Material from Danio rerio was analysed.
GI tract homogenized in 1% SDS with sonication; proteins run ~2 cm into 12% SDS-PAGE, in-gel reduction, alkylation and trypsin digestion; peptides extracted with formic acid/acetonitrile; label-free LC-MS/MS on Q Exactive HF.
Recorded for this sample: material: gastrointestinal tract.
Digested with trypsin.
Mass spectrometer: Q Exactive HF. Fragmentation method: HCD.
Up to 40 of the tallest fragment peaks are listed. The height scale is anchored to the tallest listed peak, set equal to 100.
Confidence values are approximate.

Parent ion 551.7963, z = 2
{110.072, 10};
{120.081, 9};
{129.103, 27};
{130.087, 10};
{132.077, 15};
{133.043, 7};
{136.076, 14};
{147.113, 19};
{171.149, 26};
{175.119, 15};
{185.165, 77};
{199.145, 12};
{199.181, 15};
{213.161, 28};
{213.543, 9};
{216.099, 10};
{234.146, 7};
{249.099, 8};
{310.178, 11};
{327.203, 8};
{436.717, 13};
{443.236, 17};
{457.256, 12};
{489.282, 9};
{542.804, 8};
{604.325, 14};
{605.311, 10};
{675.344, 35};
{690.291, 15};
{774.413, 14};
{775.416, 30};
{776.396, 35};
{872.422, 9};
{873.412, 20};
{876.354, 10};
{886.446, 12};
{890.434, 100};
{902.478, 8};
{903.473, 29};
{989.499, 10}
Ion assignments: 175.119 = y1 | 185.165 = a2 | 213.161 = b2 | 216.099 = NT internal | 310.178 = b3-NH3 | 327.203 = b3 | 436.717 = y8-H2O++ | 489.282 = y4 | 675.344 = y6 | 776.396 = y7 | 872.422 = y8-H2O | 873.412 = y8-NH3 | 890.434 = y8 | 989.499 = y9
Putative peptide: LVNTGENLSR, probability 99%
Modifications: none | Monoisotopic mass: 1101.5778 Da | Bonds covered: 6 of 9 | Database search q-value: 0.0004 | Protein: Vesicle transport through interaction with t-SNAREs 1B (vti1b, Q7SY45) | Position in protein: 175-184 | Protein's organism: Danio rerio | Observed mass: 1101.578 Da | Residues the ladder does not order: G5-E6, N7-S9